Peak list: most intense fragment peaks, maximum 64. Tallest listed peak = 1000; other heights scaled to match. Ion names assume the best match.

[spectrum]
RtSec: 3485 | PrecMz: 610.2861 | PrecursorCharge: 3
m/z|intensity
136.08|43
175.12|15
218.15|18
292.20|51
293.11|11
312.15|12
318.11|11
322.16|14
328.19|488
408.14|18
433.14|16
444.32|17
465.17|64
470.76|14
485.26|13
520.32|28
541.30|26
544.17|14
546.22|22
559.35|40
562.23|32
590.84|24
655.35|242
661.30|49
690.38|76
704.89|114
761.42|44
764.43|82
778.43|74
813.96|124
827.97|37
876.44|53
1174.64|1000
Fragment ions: 136.08 = imm. Y; 218.15 = y_2; 322.16 = a_2; 444.32 = y_4; 465.17 = b_3; 559.35 = y_5; 562.23 = b_4; 661.30 = b_5; 690.38 = y_6; 761.42 = y_7; 876.44 = y_8
Putative peptide: YWDPVYEDAMDLIAK - 0.99
PTMs: none | Elemental formula: C85H121N17O26S | Calculated mass: 1827.8389 Da | Error: -1.3 ppm | Matched intensity: 16% | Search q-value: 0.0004 | Stretches of unproven order: Y1-D3, Y6-E7, A14-K15

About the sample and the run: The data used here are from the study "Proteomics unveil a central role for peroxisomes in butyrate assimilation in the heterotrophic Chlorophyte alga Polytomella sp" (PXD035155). Species: Polytomella sp. SAG 198.80. Recorded for this sample: strain: SAG 198.80; material: cells; medium: HAP medium with acetate (1 gC/L); time: exponential growth phase. Digestion protease: trypsin. Instrument for these spectra: Q Exactive HF.